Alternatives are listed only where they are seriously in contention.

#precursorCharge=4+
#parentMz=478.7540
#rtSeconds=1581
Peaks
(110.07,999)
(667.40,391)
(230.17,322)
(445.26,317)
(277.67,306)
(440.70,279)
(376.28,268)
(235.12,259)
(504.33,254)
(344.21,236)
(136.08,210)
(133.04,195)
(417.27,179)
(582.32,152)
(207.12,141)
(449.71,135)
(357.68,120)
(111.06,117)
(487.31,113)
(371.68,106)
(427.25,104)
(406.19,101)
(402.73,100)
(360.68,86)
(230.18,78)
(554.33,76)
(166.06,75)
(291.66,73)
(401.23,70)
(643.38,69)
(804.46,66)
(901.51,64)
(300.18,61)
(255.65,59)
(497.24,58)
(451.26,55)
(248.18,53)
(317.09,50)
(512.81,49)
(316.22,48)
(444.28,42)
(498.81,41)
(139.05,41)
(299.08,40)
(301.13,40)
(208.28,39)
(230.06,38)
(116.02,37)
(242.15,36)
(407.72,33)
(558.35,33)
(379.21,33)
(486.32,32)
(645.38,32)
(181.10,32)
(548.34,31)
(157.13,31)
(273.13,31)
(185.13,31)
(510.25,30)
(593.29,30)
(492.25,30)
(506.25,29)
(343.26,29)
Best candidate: [+229.1629]-NTHC[+57.0215]S[-18.0106]SLPHYQK[+229.1629]
P(correct): 0.80
Close rivals: [+229.1629]-NTHC[+57.0215]SS[-18.0106]LPHYQK[+229.1629] (prob. 0.10)
Organism: Homo sapiens | Observed mass: 1910.987 Da
Fragment annotation, taking the likeliest candidate:
imm. H: 110.07
y3: 667.40
cleaved tag: 230.17
b2: 445.26
b6-H2O²⁺: 440.70
y1: 376.28
int PH: 235.12
y2: 504.33
b1: 344.21
imm. Y: 136.08
imm. C(cam): 133.04
a2: 417.27
b3: 582.32
int PH-CO: 207.12
b6²⁺: 449.71
y2-NH3: 487.31
b4²⁺: 371.68
b2-H2O: 427.25
b5²⁺: 406.19
y4²⁺: 402.73
a3: 554.33
b3²⁺: 291.66
y4: 804.46
y5: 901.51
b7-H2O²⁺: 497.24
y5²⁺: 451.26
int C[+57.0215]S[-18.0106]S: 317.09
a1: 316.22
int C[+57.0215]S[-18.0106]S-H2O: 299.08
int HY: 301.13
int C[+57.0215]S[-18.0106]: 230.06
y2-H2O: 486.32
int HY-CO: 273.13
b7²⁺: 506.25

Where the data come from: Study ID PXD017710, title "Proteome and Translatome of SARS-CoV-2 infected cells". Sample source (organism): Homo sapiens. Recorded for this sample: run type: fraction series; material: cells; fraction: 8. Proteins were subjected to digestion with trypsin. Setup: Q Exactive HF, HCD.